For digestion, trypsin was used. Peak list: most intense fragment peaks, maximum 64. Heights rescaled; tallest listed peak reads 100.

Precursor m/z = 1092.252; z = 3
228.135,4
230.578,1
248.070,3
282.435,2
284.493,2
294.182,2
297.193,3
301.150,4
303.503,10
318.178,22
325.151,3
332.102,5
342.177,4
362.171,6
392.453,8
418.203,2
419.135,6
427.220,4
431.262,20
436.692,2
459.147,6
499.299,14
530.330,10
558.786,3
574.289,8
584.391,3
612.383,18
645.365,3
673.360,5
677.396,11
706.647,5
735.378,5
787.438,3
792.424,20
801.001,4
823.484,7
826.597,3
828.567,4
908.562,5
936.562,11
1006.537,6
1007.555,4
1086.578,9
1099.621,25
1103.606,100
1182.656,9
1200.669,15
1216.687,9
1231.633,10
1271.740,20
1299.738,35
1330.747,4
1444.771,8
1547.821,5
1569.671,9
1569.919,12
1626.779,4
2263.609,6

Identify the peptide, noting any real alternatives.
LGATRLPGGIYTVSC[Carbamidomethyl]GNINNLPTIDFVINGK (99%)

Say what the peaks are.
228.135 NI internal, 248.070 SC[Carbamidomethyl] internal, 301.150 y(3)-NH3+, 318.178 y(3)+, 332.102 C[Carbamidomethyl]GN internal, 342.177 NIN internal, 362.171 DFV internal, 419.135 SC[Carbamidomethyl]GN internal, 427.220 PTID internal, 431.262 y(4)+, 499.299 b(5)+, 530.330 y(5)+, 574.289 PTIDF internal, 584.391 a(6)+, 612.383 b(6)+, 673.360 PTIDFV internal, 677.396 y(6)+, 792.424 y(7)+, 823.484 b(9)+, 908.562 a(10)+, 936.562 b(10)+, 1086.578 b(21)++, 1099.621 b(11)+, 1103.606 y(10)+, 1182.656 b(12)-H2O+, 1200.669 b(12)+, 1216.687 y(11)+, 1271.740 a(13)+, 1299.738 b(13)+, 1330.747 y(12)+, 1444.771 y(13)+

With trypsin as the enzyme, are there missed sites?
1 missed: after R5.

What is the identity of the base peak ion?
For m/z 1103.606, the assignment is y(10)+: the last 10 residues (PTIDFVINGK), charge 1+.

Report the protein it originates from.
Cathepsin D (A01 family) (G4VEV6), residues 290 to 320; the same sequence is also encoded elsewhere (other genes: 1).